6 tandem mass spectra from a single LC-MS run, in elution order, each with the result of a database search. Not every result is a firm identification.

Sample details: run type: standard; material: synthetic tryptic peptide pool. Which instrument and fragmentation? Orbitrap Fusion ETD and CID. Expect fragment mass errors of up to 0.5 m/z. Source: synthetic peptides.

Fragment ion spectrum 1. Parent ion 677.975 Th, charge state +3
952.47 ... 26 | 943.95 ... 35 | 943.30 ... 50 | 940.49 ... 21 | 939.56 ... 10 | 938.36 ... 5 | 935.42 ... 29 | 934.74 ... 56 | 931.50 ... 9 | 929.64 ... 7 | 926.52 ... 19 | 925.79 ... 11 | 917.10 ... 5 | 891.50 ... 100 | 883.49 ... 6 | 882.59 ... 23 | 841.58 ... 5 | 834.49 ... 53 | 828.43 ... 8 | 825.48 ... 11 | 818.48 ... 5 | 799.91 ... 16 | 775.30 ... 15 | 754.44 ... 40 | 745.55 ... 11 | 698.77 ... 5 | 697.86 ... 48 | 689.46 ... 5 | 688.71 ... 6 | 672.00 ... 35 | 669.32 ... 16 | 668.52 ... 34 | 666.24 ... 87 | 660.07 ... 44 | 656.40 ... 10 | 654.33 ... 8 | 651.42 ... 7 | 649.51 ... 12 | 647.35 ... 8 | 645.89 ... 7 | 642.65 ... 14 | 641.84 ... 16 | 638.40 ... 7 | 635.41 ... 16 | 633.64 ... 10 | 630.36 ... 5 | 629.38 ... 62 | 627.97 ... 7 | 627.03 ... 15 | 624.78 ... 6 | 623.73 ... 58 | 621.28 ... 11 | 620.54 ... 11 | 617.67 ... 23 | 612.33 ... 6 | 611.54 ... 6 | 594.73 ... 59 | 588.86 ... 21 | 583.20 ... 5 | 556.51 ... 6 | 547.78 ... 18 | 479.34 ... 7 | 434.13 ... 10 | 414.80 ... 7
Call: YSNC[+57.0215]LHYHERTHTGEK [high, 99%]
Labelled peaks: 434.13 (y4), 828.43 (y7), 414.80 (y7^2+), 479.34 (y8^2+), 547.78 (y9^2+), 629.38 (y10^2+), 697.86 (y11^2+), 754.44 (y12^2+), 834.49 (y13^2+), 891.50 (y14^2+), 594.73 (y14^3+), 623.73 (y15^3+), 638.40 (b5), 775.30 (b6), 938.36 (b7), 799.91 (b12^2+), 943.30 (b15^2+), 654.33 (y6-H2O), 934.74 (y15^2+ or b15-H2O^2+)

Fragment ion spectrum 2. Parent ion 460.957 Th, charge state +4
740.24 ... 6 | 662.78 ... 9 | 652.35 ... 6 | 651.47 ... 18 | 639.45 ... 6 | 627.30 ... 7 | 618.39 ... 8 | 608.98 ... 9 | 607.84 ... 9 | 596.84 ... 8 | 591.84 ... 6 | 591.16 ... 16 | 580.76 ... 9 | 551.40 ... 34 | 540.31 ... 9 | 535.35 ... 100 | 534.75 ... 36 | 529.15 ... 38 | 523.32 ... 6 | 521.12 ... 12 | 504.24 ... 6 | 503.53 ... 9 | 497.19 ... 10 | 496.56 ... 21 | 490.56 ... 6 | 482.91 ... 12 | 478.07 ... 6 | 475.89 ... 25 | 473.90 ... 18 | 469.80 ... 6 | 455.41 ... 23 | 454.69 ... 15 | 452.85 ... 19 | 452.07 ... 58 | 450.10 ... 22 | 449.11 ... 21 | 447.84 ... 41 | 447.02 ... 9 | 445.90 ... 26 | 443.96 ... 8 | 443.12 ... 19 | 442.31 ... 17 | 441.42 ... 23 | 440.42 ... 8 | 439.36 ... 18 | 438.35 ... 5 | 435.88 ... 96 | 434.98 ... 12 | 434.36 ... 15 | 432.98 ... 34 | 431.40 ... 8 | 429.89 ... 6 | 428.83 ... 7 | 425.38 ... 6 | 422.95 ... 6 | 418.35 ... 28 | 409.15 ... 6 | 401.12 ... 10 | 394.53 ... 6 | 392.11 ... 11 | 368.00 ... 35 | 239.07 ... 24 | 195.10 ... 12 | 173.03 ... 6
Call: THN[+0.9840]GESLHEWKEC[+57.0215]GR [fairly high, 95%]
Labelled peaks: 392.11 (y3), 521.12 (y4), 418.35 (y6^2+), 482.91 (y7^2+), 551.40 (y8^2+), 368.00 (y8^3+), 607.84 (y9^2+), 651.47 (y10^2+), 535.35 (y13^3+), 239.07 (b2), 540.31 (b5), 627.30 (b6), 740.24 (b7), 439.36 (b8^2+), 596.84 (b10^2+)

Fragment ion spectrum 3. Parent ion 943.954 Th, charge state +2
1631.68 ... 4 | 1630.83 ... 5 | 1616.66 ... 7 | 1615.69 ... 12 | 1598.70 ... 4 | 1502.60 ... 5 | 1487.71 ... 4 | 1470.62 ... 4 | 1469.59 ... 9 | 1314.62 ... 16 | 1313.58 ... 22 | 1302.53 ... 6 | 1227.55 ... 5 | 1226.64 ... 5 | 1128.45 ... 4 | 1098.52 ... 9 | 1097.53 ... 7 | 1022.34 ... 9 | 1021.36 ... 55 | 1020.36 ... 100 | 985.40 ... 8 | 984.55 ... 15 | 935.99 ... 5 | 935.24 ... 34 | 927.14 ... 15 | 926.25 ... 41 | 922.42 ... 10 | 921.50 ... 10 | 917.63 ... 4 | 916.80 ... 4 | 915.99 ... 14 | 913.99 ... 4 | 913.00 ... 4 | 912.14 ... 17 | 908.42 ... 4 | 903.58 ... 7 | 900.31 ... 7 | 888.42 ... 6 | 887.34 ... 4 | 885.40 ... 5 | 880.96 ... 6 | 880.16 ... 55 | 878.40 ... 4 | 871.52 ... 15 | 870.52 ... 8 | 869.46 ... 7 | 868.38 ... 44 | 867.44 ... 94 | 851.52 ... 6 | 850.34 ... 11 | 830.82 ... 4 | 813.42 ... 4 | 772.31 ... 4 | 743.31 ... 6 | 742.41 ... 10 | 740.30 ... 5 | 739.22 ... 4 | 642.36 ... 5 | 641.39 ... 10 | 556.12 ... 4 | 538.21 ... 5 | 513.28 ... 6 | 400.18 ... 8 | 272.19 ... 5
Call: EN[+0.9840]ETVSELNQTQLQPR [fairly high, 90%]
Labelled peaks: 272.19 (y2), 400.18 (y3), 513.28 (y4), 641.39 (y5), 742.41 (y6), 870.52 (y7), 984.55 (y8), 1097.53 (y9), 1226.64 (y10), 1313.58 (y11), 1487.71 (b13), 1615.69 (b14), 556.12 (b5-H2O), 772.31 (b7-H2O), 885.40 (b8-H2O), 1128.45 (b10-NH3), 1469.59 (b13-H2O), 1598.70 (b14-NH3), 935.24 (parent-H2O^2+), 642.36 (y5 13C), 743.31 (y6 13C), 985.40 (y8 13C), 1314.62 (y11 13C), 1616.66 (b14 13C)

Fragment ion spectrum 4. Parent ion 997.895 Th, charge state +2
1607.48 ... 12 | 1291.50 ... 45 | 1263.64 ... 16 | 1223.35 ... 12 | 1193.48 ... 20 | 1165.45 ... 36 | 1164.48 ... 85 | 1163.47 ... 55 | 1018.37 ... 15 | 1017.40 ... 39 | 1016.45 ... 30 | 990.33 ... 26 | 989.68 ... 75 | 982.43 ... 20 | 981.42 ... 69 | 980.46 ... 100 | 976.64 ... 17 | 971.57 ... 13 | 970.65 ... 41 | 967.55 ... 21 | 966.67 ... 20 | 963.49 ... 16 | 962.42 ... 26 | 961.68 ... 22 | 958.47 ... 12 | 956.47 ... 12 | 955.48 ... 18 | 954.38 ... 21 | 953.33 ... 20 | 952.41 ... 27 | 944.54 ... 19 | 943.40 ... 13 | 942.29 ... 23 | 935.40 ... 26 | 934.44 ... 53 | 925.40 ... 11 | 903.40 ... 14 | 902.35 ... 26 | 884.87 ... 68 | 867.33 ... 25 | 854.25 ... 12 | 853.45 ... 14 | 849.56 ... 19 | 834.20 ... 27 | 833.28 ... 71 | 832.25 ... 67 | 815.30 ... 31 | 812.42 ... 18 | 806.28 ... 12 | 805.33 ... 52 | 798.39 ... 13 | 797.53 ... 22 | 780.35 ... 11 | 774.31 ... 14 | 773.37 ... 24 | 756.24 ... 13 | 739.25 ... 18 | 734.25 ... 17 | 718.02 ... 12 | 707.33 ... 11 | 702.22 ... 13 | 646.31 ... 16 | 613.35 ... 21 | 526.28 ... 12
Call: C[+39.9949]EEC[+57.0215]GNVFNEC[+57.0215]SHLTR [low, 40%]
Labelled peaks: 526.28 (y4), 613.35 (y5), 773.37 (y6), 902.35 (y7), 1016.45 (y8), 1163.47 (y9), 797.53 (y13^2+), 832.25 (b7), 815.30 (b7-NH3), 989.68 (parent-NH3^2+), 774.31 (y6 13C), 903.40 (y7 13C)

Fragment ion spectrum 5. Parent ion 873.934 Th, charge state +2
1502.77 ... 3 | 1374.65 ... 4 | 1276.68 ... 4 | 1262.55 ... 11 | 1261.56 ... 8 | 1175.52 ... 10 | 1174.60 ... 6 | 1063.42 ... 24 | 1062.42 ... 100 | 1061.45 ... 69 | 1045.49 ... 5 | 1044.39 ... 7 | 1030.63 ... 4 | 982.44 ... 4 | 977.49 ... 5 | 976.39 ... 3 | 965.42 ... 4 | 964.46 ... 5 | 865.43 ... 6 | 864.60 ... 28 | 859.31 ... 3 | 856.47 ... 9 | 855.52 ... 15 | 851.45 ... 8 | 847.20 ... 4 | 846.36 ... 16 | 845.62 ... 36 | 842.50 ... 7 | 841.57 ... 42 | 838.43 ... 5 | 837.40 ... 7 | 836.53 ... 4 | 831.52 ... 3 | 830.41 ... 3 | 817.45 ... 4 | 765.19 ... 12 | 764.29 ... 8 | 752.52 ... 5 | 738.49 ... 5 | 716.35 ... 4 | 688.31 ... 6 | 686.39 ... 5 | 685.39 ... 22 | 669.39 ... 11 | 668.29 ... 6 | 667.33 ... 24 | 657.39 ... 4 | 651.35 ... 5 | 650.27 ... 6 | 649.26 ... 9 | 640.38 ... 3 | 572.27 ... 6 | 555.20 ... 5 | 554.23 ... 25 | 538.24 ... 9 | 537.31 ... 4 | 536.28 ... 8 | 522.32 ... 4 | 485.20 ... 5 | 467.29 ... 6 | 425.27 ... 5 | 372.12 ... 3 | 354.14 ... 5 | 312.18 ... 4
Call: ELELSLPSLN[+0.9840]QNM[+15.9949]NK [medium, 65%]; ELELSLPSLNQ[+0.9840]NM[+15.9949]NK [very low, 15%]; ELELSLPSLNQNM[+15.9949]N[+0.9840]K [very low, 10%]; ELELSLPSLNQN[+0.9840]M[+15.9949]NK [very low, 10%]
Labelled peaks (best match): 522.32 (y4), 650.27 (y5), 765.19 (y6), 1062.42 (y9), 1175.52 (y10), 1262.55 (y11), 688.31 (y12^2+), 372.12 (b3), 485.20 (b4), 572.27 (b5), 685.39 (b6), 982.44 (b9), 1044.39 (y9-H2O), 354.14 (b3-H2O), 467.29 (b4-H2O), 554.23 (b5-H2O), 667.33 (b6-H2O), 764.29 (b7-H2O), 851.45 (b8-H2O), 964.46 (b9-H2O), 657.39 (a6), 864.60 (parent-H2O^2+), 686.39 (b6 13C), 1063.42 (y9 13C)

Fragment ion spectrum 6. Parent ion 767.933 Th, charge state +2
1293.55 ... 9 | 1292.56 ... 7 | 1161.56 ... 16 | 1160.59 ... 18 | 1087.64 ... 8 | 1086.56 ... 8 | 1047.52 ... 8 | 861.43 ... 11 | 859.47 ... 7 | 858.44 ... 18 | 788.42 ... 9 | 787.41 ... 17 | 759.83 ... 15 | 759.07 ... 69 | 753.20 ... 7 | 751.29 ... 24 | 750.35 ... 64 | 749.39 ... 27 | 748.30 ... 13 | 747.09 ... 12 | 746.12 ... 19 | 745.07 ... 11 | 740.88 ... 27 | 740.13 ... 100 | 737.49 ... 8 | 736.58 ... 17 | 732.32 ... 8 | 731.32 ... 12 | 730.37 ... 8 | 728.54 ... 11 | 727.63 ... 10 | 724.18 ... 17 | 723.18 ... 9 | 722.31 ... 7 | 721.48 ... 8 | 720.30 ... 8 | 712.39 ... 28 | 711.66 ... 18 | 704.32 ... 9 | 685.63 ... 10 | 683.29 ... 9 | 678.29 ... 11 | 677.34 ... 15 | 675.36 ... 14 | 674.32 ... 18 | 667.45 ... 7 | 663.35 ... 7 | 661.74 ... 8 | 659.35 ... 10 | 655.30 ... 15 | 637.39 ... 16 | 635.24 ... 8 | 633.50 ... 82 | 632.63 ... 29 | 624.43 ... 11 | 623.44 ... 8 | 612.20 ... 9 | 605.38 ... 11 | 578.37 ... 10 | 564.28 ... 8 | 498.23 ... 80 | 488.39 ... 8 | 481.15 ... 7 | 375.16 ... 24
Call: TAYLDIALDALSIR [fairly high, 90%]
Labelled peaks: 375.16 (y3), 488.39 (y4), 674.32 (y6), 787.41 (y7), 858.44 (y8), 1086.56 (y10), 564.28 (b5), 677.34 (b6), 748.30 (b7), 861.43 (b8), 1047.52 (b10), 1160.59 (b11), 659.35 (b6-H2O), 730.37 (b7-H2O), 720.30 (a7), 759.07 (parent-H2O^2+), 788.42 (y7 13C), 859.47 (y8 13C), 1161.56 (b11 13C)